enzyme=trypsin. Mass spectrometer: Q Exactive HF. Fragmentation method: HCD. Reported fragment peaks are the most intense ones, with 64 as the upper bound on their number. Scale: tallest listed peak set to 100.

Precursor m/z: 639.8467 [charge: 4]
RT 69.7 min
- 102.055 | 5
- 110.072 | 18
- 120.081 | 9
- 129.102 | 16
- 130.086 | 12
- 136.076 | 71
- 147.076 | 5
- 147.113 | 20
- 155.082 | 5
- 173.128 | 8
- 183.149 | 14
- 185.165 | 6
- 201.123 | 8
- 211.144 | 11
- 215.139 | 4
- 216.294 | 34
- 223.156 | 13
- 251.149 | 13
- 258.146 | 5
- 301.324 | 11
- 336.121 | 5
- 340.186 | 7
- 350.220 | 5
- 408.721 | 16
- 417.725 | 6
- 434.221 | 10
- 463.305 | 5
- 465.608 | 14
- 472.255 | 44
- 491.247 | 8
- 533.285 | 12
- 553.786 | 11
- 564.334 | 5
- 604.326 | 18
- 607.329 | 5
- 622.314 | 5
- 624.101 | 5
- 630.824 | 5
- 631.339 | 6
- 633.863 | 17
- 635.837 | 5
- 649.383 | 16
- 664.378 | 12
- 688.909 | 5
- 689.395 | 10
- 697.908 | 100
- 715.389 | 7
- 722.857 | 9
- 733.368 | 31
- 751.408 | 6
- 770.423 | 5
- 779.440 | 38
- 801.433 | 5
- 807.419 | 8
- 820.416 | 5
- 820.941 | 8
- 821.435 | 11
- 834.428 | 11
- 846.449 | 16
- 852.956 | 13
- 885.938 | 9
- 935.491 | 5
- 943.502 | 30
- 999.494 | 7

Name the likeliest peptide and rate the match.
  HIVLSGGSTM[Oxidation]YPGLPSRLERELK (prob. 0.99)

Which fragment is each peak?
697.908 = y12²⁺; 136.076 = imm(Y); 779.440 = y13²⁺; 147.113 = y1; 110.072 = imm(H); 129.102 = y1-H2O; 649.383 = y11²⁺; 183.149 = int LP-CO; 465.608 = y12³⁺; 852.956 = y14²⁺; 251.149 = b2; 223.156 = a2; 130.086 = y1-NH3; 664.378 = b7; 211.144 = int LP; 689.395 = y12-NH3²⁺; 201.123 = int LS; 173.128 = int LS-CO; 491.247 = b10-H2O²⁺; 999.494 = b10; 417.725 = b9-H2O²⁺; 751.408 = b8; 463.305 = b4; 258.146 = int LSG; 688.909 = y12-H2O²⁺; 102.055 = imm(E); 336.121 = int STM[Oxidation]; 155.082 = int PG; 350.220 = b3; 564.334 = y9²⁺; 935.491 = b10-CH4SO

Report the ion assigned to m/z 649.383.
That peak, m/z 649.383, is y11²⁺: the last 11 residues (GLPSRLERELK), charge 2+.

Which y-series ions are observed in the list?
y1, y9, y11, y12, y13 and y14.

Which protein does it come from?
Actin-related protein 2 (Actr2, P61161), residues 300 to 322.

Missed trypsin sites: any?
The number of missed sites is 2: after R17 and R20.